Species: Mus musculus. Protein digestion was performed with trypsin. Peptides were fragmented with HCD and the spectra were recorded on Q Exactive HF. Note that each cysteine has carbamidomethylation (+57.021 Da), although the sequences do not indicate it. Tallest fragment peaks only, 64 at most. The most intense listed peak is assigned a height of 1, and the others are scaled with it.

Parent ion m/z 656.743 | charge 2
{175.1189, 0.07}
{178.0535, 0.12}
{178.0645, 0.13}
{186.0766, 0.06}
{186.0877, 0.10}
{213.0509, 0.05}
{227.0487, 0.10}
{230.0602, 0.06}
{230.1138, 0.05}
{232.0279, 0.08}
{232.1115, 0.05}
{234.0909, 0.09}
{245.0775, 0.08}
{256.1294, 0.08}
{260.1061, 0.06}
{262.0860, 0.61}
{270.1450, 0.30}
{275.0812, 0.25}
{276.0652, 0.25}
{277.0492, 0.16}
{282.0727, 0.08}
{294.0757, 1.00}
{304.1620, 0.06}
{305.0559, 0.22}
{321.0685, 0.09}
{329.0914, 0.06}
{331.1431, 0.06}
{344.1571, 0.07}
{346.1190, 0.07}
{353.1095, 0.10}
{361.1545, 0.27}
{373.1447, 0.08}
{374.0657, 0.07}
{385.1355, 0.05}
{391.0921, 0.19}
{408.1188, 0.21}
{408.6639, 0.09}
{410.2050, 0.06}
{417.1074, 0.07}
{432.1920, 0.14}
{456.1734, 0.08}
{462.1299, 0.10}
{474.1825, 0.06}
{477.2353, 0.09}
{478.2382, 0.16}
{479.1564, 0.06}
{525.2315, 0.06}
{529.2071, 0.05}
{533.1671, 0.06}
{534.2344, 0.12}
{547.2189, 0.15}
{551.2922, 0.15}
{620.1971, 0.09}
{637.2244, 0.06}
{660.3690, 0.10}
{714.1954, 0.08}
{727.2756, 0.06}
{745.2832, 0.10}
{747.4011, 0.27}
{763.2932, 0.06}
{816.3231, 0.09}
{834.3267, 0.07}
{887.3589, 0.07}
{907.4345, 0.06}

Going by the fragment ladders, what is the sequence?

Precursor m/z 656.743 at 2+ works out to 1311.471 Da neutral mass.

Reading from the C-terminal end, the y series starts at water plus a proton (19.018):
y2 294.0757: +275.0579 = possibly C(+57.02) + D
y3 408.1188: +114.0431 = N
y4 479.1564: +71.0376 = A
y6 637.2244: +158.0680 = possibly A + S, or G + T
The whole peptide (MH+) lies 675.25 above the last y ion, matching a gap, not read here

b series, read from the N-terminus, beginning at a proton (1.007):
b2 262.0860: +261.0787 = possibly C(+57.02) + T, or M(+15.99) + N
b3 361.1545: +99.0685 = V
b4 432.1920: +71.0375 = A
b5 547.2189: +115.0269 = D
b7 763.2932: +216.0743 = possibly D + T, or E + S
b8 834.3267: +71.0335 = A

From b 547.2189, y 637.2244 and the neutral mass: 129.04 = E
From b 763.2932, y 637.2244 and the neutral mass: 87.03 = S

These steps get as far as <gap 261.0787>VADESAAN<gap 275.0579>, leaving the gaps open.

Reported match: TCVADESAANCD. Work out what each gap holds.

261.0787 = TC(cam) (calculated 261.078)
275.0579 = C(cam)D (calculated 275.058)
Total: 1311.471 Da calculated, 1311.471 Da from the precursor.

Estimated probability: 0.99
Peak assignments: internal-AN = 186.0877 | internal-SAA = 230.1138 | internal-CV-CO = 232.1115 | a2 = 234.0909 | internal-DE = 245.0775 | internal-CV = 260.1061 | b2 = 262.0860 | internal-NC = 275.0812 | y2-H2O = 276.0652 | y2 = 294.0757 | internal-CVA = 331.1431 | internal-SAAN = 344.1571 | internal-ANC = 346.1190 | b3 = 361.1545 | y3-NH3 = 391.0921 | y3 = 408.1188 | b4 = 432.1920 | y4-NH3 = 462.1299 | y4 = 479.1564 | b5-H2O = 529.2071 | y5-NH3 = 533.1671 | b5 = 547.2189 | y6-NH3 = 620.1971 | y6 = 637.2244 | b7-H2O = 745.2832 | b7 = 763.2932 | b8-H2O = 816.3231 | b8 = 834.3267 | b9-H2O = 887.3589